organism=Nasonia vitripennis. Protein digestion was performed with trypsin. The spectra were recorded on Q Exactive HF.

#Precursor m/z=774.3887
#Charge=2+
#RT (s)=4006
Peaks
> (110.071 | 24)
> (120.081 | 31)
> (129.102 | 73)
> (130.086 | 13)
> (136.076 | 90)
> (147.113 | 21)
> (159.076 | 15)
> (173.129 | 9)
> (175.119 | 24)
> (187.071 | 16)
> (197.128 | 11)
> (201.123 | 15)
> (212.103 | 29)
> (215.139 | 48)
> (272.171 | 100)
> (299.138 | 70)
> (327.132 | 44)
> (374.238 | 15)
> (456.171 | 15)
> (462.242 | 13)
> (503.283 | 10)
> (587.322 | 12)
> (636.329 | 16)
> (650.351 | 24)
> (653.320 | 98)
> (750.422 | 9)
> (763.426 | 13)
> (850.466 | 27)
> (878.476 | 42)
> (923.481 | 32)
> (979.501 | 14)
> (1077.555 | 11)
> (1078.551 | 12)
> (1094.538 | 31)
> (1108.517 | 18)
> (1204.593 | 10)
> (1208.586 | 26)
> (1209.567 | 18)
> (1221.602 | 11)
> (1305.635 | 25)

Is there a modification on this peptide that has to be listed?
No modification to report.

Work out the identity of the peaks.
| m/z | ion |
|---|---|
| 120.081 | imm F |
| 129.102 | y1-H2O |
| 130.086 | y1-NH3 |
| 147.113 | y1 |
| 215.139 | a2 |
| 327.132 | int PND |
| 374.238 | y4 |
| 456.171 | int PNDE |
| 503.283 | y5 |
| 650.351 | y6 |
| 653.320 | y12^2+ |
| 850.466 | y8 |
| 979.501 | y9 |
| 1094.538 | y10 |
| 1208.586 | y11 |
| 1305.635 | y12 |

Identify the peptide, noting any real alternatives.
* EIPNDESIFEGAVK (90%)

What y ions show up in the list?
y1, y4, y5, y6, y8, y9, y10, y11 and y12.

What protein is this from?
RNA polymerase II-associated protein 3 (A0A7M7H5T5), residues 541 to 554.